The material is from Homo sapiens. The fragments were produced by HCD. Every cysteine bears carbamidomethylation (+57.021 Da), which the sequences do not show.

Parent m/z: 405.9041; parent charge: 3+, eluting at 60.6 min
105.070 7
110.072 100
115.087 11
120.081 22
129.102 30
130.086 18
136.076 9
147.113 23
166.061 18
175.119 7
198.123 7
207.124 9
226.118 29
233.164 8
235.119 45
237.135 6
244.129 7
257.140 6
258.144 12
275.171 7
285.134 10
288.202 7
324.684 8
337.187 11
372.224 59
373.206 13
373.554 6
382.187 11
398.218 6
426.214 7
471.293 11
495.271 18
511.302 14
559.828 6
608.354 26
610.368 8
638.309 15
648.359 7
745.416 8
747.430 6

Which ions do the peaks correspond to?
{"y1": 147.113, "y2": 275.171, "y3": 372.224, "y4": 471.293, "y9²⁺": 559.828, "y9³⁺": 373.554, "b2": 235.119, "b3": 382.187, "b4": 495.271, "b5": 608.354, "b6": 745.416, "b6²⁺": 373.206, "y1-H2O": 129.102, "y1-NH3": 130.086, "y2-NH3": 258.144, "a2": 207.124, "int. PQ-CO": 198.123, "int. PQ": 226.118, "int. HV": 237.135, "int. HF-CO": 257.140, "int. HF": 285.134, "int. HFI": 398.218, "int. HFII": 511.302, "immonium H": 110.072, "immonium F": 120.081}

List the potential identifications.
1. PHFIIHVPQK: 0.99